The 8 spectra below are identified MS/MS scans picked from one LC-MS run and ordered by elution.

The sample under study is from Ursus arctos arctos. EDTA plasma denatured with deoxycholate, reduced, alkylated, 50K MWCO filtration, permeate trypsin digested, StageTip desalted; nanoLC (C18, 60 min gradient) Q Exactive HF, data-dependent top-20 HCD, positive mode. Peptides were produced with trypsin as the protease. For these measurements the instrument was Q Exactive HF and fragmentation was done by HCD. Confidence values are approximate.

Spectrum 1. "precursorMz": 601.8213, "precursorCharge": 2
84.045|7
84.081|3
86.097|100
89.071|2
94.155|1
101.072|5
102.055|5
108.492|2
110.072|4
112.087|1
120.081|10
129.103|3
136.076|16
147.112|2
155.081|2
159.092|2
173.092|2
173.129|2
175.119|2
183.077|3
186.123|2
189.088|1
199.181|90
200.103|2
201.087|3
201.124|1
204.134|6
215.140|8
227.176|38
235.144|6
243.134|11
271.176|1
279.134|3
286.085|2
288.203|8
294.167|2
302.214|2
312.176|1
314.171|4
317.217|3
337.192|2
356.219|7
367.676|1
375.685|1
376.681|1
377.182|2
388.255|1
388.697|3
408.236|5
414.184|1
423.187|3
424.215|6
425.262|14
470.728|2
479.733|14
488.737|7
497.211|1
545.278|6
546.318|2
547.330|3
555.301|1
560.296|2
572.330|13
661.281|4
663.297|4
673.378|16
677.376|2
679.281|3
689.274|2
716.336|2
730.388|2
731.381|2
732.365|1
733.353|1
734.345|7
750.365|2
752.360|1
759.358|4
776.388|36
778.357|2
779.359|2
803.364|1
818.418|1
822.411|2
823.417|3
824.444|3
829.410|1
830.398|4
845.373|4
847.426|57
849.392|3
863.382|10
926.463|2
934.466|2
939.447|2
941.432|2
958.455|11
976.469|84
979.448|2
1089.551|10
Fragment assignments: 288.203 = y2; 425.262 = y3; 572.330 = y4; 673.378 = y5; 337.192 = y5++; 776.388 = y6; 388.697 = y6++; 847.426 = y7; 424.215 = y7++; 976.469 = y8; 488.737 = y8++; 1089.551 = y9; 545.278 = y9++; 227.176 = b2; 356.219 = b3; 271.176 = y2-NH3; 408.236 = y3-NH3; 555.301 = y4-NH3; 759.358 = y6-NH3; 829.410 = y7-H2O; 830.398 = y7-NH3; 958.455 = y8-H2O; 479.733 = y8-H2O++; 199.181 = a2; 173.092 = int EA-CO; 183.077 = int EA-H2O; 201.087 = int EA; 215.140 = int LE-CO; 243.134 = int LE; 294.167 = int HR; 314.171 = int LEA; 84.045 = immonium E-H2O; 86.097 = immonium L/I; 102.055 = immonium E; 110.072 = immonium H; 112.087 = immonium R-NH3; 120.081 = immonium F
Leading candidate: LLEACTFHRL
Est. probability: 0.99
Modifications: none; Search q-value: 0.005

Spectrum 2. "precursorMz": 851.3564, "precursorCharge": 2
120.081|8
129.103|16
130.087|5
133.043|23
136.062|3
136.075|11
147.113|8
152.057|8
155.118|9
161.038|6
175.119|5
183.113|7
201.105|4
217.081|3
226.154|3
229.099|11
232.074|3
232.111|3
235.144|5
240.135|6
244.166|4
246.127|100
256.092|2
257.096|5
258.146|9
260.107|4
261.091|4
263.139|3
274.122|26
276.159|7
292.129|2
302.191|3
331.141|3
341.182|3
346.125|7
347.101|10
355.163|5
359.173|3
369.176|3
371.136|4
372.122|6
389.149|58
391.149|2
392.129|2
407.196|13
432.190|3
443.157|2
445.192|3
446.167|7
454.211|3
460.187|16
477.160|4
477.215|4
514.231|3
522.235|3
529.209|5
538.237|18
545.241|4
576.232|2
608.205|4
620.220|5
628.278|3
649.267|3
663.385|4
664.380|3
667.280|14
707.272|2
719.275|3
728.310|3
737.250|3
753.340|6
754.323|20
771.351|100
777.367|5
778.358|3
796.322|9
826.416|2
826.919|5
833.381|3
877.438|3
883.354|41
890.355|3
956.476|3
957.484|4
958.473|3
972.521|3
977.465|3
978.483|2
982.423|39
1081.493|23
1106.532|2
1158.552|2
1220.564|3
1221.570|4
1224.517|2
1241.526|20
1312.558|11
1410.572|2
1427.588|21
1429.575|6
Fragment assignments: 147.113 = y1; 276.159 = y2; 407.196 = y3; 538.237 = y4; 667.280 = y5; 796.322 = y6; 883.354 = y7; 982.423 = y8; 1081.493 = y9; 1241.526 = y10; 1312.558 = y11; 1427.588 = y12; 274.122 = b2; 389.149 = b3; 460.187 = b4; 620.220 = b5; 129.103 = y1-H2O; 130.087 = y1-NH3; 258.146 = y2-H2O; 649.267 = y5-H2O; 1410.572 = y12-NH3; 371.136 = b3-H2O; 133.043 = a1; 246.127 = a2; 432.190 = a4; 217.081 = int SE; 232.074 = int AC(+57.02); 232.111 = int C(+57.02)V-CO; 260.107 = int C(+57.02)V; 261.091 = int EM; 346.125 = int SEE; 347.101 = int DAC(+57.02); 359.173 = int C(+57.02)VV; 392.129 = int EMM; 445.192 = int VSEE
Leading candidate: C(+57.02)LDAC(+57.02)VVSEEMMEK via the M+1 peak
Est. probability: 0.99
Modifications: carbamidomethylation on C1 and carbamidomethylation on C5; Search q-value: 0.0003

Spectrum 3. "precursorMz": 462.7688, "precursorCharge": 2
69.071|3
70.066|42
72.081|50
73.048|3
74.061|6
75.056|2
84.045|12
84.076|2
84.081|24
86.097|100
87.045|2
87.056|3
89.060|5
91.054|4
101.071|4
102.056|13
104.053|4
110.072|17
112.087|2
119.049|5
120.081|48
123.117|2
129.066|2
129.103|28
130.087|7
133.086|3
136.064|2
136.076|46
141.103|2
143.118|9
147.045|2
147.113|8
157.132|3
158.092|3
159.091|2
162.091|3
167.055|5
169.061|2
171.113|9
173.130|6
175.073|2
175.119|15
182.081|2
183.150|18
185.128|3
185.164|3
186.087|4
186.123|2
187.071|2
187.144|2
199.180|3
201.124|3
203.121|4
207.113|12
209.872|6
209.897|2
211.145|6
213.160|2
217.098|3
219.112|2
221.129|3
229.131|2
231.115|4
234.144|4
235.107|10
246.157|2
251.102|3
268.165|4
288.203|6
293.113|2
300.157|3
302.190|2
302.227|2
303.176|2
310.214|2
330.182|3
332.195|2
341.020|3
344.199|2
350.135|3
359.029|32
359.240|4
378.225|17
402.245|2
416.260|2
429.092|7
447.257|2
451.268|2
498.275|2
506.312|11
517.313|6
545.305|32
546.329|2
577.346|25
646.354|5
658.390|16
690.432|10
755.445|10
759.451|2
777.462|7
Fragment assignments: 175.119 = y1; 246.157 = y2; 359.240 = y3; 506.312 = y4; 577.346 = y5; 690.432 = y6; 777.462 = y7; 235.107 = b2; 158.092 = y1-NH3; 229.131 = y2-NH3; 759.451 = y7-H2O; 217.098 = b2-H2O; 330.182 = b3-H2O; 207.113 = a2; 332.195 = int IAF; 86.097 = immonium L/I; 112.087 = immonium R-NH3; 120.081 = immonium F
Leading candidate: FSIAFIAR
Est. probability: 0.98
Modifications: none; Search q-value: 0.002; Protein match: Thiol proteinase inhibitor (KNG1, A0A384D9F9)

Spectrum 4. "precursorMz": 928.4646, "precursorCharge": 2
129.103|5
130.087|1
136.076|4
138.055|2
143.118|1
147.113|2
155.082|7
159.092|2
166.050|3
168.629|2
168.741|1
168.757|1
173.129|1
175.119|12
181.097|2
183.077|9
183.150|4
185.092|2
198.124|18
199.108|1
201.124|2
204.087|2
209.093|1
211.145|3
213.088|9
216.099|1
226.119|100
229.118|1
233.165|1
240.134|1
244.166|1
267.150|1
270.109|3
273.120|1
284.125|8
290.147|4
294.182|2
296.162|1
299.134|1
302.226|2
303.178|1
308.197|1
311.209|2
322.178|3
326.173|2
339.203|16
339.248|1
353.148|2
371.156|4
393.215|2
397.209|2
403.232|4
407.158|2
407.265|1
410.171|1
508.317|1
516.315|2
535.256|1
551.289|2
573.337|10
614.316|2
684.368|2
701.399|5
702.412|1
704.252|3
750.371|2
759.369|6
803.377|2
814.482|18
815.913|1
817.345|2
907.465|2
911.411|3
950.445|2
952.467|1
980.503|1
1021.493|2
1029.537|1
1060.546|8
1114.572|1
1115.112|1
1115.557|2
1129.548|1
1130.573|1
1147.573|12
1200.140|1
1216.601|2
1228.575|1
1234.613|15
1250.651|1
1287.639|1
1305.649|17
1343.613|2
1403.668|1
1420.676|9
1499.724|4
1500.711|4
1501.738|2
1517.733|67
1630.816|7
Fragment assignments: 175.119 = y1; 290.147 = y2; 403.232 = y3; 516.315 = y4; 573.337 = y5; 701.399 = y6; 814.482 = y7; 1060.546 = y9; 1147.573 = y10; 1234.613 = y11; 1305.649 = y12; 1420.676 = y13; 1517.733 = y14; 759.369 = y14++; 1630.816 = y15; 815.913 = y15++; 226.119 = b2; 339.203 = b3; 551.289 = b5; 273.120 = y2-NH3; 684.368 = y6-NH3; 1216.601 = y11-H2O; 1287.639 = y12-H2O; 1499.724 = y14-H2O; 1500.711 = y14-NH3; 750.371 = y14-H2O++; 209.093 = b2-NH3; 322.178 = b3-NH3; 198.124 = a2; 311.209 = a3; 183.150 = int LP-CO; 185.092 = int PD-CO; 201.124 = int DL-CO; 211.145 = int LP; 213.088 = int PD; 229.118 = int DL; 284.125 = int PDA; 326.173 = int LPD; 371.156 = int PDAS; 397.209 = int LPDA
Leading candidate: (+26.02)-AQLPDASSMDLQGLIDR
Est. probability: 0.85
Not ruled out: another sequence or form (0.15)
Modifications: an acetaldehyde adduct on the N-terminus; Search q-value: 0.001

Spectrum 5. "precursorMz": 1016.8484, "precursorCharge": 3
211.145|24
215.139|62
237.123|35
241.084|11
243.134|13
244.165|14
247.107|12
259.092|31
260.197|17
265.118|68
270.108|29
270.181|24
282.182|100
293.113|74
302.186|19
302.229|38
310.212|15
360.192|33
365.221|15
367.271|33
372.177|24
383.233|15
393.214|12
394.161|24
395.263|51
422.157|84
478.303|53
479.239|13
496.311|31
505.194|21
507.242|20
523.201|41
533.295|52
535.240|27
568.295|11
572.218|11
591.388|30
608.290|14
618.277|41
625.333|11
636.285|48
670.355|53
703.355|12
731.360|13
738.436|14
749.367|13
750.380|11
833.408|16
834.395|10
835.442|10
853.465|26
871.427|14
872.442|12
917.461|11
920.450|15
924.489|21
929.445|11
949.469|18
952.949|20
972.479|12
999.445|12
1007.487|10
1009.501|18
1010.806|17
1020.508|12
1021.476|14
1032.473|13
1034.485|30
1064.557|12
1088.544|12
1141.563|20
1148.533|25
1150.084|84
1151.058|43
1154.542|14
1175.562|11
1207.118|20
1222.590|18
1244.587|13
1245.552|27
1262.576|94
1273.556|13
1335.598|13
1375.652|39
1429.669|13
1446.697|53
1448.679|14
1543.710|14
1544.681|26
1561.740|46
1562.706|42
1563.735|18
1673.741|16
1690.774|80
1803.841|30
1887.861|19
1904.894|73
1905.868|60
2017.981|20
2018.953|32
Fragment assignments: 260.197 = y2; 533.295 = y5; 670.355 = y6; 833.408 = y7; 920.450 = y8; 1034.485 = y9; 1148.533 = y10; 1262.576 = y11; 1375.652 = y12; 1446.697 = y13; 1561.740 = y14; 1690.774 = y15; 1803.841 = y16; 1904.894 = y17; 952.949 = y17++; 2017.981 = y18; 1009.501 = y18++; 1150.084 = y21++; 215.139 = b2; 507.242 = b4; 636.285 = b5; 749.367 = b6; 917.461 = b8; 1244.587 = y11-H2O; 1245.552 = y11-NH3; 1429.669 = y13-NH3; 1543.710 = y14-H2O; 1544.681 = y14-NH3; 1673.741 = y15-NH3; 1887.861 = y17-NH3; 1141.563 = y21-NH3++; 360.192 = b3-H2O; 618.277 = b5-H2O; 731.360 = b6-H2O; 608.290 = a5; 211.145 = int LP; 237.123 = int TY-CO; 241.084 = int EE-H2O; 243.134 = int EL; 247.107 = int TY-H2O; 259.092 = int EE; 265.118 = int TY; 282.182 = int LPA; 293.113 = int YE; 372.177 = int EEL; 394.161 = int TYE; 395.263 = int LPAI; 422.157 = int YEE; 496.311 = int PAIIT; 523.201 = int TYEE; 535.240 = int YEEL
Leading candidate: ITYEELPAIITIEDAINNNSYHGSELK via the M+1 peak
Est. probability: 0.99
Modifications: none; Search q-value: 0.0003; Protein match: Xanthine dehydrogenase/oxidase (XDH, A0A384CUF5)

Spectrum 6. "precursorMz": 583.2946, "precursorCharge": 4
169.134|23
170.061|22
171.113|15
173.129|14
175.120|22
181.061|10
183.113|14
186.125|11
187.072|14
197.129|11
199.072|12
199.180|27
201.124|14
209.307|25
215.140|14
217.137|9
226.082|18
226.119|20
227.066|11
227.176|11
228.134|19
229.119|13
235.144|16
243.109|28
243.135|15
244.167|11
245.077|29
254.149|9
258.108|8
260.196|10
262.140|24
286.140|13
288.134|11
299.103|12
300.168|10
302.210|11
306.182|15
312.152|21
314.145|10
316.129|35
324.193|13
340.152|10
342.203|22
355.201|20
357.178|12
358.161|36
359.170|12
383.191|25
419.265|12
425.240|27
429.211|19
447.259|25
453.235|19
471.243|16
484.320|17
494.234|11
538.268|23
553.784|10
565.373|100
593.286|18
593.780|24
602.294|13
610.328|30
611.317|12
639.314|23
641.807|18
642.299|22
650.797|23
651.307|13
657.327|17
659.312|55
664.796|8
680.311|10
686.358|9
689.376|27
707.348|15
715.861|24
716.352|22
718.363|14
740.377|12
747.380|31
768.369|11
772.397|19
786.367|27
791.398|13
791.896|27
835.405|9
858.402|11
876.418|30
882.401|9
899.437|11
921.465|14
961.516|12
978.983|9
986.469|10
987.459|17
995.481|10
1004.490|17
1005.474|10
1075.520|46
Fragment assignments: 262.140 = y2; 447.259 = y4; 610.328 = y5; 747.380 = y6; 876.418 = y7; 1004.490 = y8; 1075.520 = y9; 538.268 = y9++; 602.294 = y10++; 659.312 = y11++; 715.861 = y12++; 772.397 = y13++; 245.077 = b2; 358.161 = b3; 471.243 = b4; 657.327 = b5; 786.367 = b6; 899.437 = b7; 593.286 = y5-NH3; 858.402 = y7-H2O; 986.469 = y8-H2O; 987.459 = y8-NH3; 494.234 = y8-NH3++; 593.780 = y10-NH3++; 650.797 = y11-NH3++; 707.348 = y12-NH3++; 227.066 = b2-H2O; 340.152 = b3-H2O; 453.235 = b4-H2O; 639.314 = b5-H2O; 768.369 = b6-H2O; 314.145 = int NQA; 342.203 = int DLI; 429.211 = int IWE
Leading candidate: EDLIWELLNQAQEHYGKDK via the M+1 peak
Est. probability: 0.99
Modifications: none; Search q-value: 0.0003

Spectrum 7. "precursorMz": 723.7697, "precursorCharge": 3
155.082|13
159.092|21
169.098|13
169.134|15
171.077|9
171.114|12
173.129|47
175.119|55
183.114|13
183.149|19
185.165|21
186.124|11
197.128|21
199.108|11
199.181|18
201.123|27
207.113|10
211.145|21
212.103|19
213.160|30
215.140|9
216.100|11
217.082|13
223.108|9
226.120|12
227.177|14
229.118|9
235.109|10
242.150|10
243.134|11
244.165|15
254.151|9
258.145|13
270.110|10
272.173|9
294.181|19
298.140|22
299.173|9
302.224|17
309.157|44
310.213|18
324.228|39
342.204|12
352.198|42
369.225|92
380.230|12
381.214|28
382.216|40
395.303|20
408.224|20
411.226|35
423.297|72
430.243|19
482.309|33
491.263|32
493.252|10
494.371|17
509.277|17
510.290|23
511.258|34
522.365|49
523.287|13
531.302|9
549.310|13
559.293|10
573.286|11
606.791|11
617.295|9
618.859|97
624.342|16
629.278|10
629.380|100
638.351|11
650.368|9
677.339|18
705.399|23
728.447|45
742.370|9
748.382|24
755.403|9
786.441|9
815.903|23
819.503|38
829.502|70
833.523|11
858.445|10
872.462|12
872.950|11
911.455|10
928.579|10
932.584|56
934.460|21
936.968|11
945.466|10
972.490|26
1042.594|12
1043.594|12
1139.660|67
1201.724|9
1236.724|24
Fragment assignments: 175.119 = y1; 272.173 = y2; 369.225 = y3; 482.309 = y4; 629.380 = y5; 728.447 = y6; 829.502 = y7; 1042.594 = y9; 1139.660 = y10; 1236.724 = y11; 618.859 = y11++; 197.128 = b2; 310.213 = b3; 423.297 = b4; 522.365 = b5; 819.503 = b8; 932.584 = b9; 352.198 = y3-NH3; 169.134 = a2; 395.303 = a4; 494.371 = a5; 169.098 = int PA; 173.129 = int VT-CO; 183.114 = int VT-H2O; 183.149 = int PI-CO; 185.165 = int LV-CO; 199.181 = int IL-CO; 201.123 = int VT; 211.145 = int PI; 212.103 = int PN; 213.160 = int LV; 215.140 = int EL-CO; 227.177 = int IL; 243.134 = int EL; 298.140 = int PAE; 309.157 = int PPN; 324.228 = int PIL; 408.224 = int PPNV; 411.226 = int PAEL; 509.277 = int PPNVT; 1043.594 = y9 isotope
Leading candidate: VPILVPAELPPNVTVFIPPR via the M+1 peak
Est. probability: 0.99
Modifications: none; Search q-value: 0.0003

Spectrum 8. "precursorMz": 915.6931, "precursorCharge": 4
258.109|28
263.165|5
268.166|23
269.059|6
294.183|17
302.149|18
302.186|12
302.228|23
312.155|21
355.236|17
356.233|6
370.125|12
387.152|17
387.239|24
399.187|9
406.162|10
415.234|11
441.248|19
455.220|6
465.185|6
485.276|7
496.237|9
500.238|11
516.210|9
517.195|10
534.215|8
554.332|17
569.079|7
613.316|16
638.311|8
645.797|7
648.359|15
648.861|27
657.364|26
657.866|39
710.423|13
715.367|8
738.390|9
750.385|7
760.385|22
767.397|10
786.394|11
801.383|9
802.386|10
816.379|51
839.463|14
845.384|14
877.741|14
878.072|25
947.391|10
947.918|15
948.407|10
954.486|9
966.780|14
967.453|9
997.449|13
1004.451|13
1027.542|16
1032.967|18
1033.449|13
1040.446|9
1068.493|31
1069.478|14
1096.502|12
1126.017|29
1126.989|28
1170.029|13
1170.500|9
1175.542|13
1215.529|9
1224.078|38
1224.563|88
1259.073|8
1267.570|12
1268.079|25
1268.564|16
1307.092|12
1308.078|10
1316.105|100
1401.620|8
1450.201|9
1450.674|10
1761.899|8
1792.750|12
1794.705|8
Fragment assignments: 294.183 = y2; 441.248 = y3; 554.332 = y4; 710.423 = y6; 839.463 = y7; 954.486 = y8; 1069.478 = y19++; 1126.989 = y20++; 1268.564 = y23++; 1450.674 = y27++; 967.453 = y27+++; 355.236 = b3; 613.316 = b5; 760.385 = b6; 1027.542 = b9
Leading candidate: LLQEEFPGIPSPVDAAVECHRGECQDEGVLFFK
Est. probability: 0.90
Modifications: none; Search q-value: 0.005